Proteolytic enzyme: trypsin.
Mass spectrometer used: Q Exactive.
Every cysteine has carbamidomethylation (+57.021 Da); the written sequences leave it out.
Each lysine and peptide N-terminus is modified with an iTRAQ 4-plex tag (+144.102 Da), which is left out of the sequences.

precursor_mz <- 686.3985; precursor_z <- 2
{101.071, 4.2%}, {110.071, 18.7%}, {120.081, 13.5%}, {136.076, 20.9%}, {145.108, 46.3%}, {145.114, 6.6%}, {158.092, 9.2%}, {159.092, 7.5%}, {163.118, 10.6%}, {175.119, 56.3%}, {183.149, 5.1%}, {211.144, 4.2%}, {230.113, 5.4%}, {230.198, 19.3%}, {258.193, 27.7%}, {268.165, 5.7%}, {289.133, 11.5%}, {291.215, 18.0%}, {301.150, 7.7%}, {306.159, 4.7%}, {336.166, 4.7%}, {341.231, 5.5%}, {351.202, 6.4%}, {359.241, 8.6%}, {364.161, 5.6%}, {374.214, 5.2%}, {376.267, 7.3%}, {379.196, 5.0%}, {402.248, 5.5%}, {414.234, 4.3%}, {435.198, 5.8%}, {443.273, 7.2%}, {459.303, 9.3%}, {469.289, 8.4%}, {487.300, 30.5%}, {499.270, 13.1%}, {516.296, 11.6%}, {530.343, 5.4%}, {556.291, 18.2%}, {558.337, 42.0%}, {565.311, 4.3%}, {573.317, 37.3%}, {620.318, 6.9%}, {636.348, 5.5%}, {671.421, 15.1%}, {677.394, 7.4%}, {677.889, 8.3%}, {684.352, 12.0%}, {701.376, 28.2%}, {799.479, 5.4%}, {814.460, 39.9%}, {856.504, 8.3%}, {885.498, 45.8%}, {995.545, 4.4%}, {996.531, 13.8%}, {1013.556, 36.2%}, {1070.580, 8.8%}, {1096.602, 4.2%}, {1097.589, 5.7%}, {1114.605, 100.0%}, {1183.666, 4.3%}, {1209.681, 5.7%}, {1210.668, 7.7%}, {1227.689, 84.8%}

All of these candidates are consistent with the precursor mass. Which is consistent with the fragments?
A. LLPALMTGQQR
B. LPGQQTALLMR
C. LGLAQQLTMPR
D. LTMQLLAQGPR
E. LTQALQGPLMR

Answer E: LTQALQGPLMR.

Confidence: firm
What each peak is: 101.071 Imm-Q; 145.108 intact tag; 158.092 y1-NH3; 175.119 y1; 183.149 int PL-CO; 211.144 int PL; 230.113 int TQ; 230.198 a1; 258.193 b1; 268.165 int GPL; 289.133 y2-NH3; 301.150 int TQA; 306.159 y2; 341.231 b2-H2O; 359.241 b2; 414.234 int TQAL; 459.303 a3; 469.289 b3-H2O; 487.300 b3; 499.270 y4-NH3; 516.296 y4; 530.343 a4; 556.291 y5-NH3; 558.337 b4; 573.317 y5; 671.421 b5; 677.394 precursor-H2O^2; 677.889 precursor-NH3^2; 684.352 y6-NH3; 701.376 y6; 799.479 b6; 814.460 y7; 856.504 b7; 885.498 y8; 996.531 y9-NH3; 1013.556 y9; 1096.602 y10-H2O; 1114.605 y10